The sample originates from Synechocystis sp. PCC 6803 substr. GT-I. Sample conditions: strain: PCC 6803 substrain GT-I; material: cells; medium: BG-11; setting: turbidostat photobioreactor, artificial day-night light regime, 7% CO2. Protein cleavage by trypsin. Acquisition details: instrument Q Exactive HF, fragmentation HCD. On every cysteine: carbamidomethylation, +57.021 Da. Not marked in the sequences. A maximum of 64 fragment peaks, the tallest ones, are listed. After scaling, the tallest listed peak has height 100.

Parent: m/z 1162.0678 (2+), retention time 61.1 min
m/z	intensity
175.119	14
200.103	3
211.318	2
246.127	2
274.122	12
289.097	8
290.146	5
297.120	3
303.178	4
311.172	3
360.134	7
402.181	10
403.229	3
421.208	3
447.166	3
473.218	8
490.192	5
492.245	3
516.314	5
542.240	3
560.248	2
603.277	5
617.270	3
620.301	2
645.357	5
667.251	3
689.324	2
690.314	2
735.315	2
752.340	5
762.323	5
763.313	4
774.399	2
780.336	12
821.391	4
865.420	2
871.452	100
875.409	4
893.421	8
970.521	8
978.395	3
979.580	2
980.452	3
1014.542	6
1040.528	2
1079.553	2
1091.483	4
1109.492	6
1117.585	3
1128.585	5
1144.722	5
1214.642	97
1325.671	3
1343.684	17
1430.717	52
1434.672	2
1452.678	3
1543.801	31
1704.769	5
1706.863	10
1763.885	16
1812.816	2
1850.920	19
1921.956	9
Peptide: LCQASGYLSEPFVPEELLDR
Estimated confidence: high
Not ruled out: none in contention
Calculated mass: 2322.1202 Da
Error: +0.4 ppm
Intensity explained: 88%
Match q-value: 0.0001
Protein: PatA subfamily (slr1693, P74294)
Taxon: Synechocystis sp.
What each peak is: {"175.119": "y1", "290.146": "y2", "403.229": "y3", "516.314": "y4", "645.357": "y5", "774.399": "y6", "871.452": "y7", "970.521": "y8", "1117.585": "y9", "1214.642": "y10", "1343.684": "y11", "1430.717": "y12", "1543.801": "y13", "1706.863": "y14", "1763.885": "y15", "1850.920": "y16", "1921.956": "y17", "274.122": "b2", "402.181": "b3", "473.218": "b4", "560.248": "b5", "617.270": "b6", "780.336": "b7", "893.421": "b8", "980.452": "b9", "1109.492": "b10", "1452.678": "b13", "1325.671": "y11-H2O", "542.240": "b5-H2O", "762.323": "b7-H2O", "763.313": "b7-NH3", "875.409": "b8-H2O", "1091.483": "b10-H2O", "1434.672": "b13-H2O", "246.127": "a2", "752.340": "a7", "865.420": "a8", "200.103": "internal QA", "289.097": "internal CQ", "360.134": "internal CQA", "421.208": "internal SGYL", "447.166": "internal CQAS"}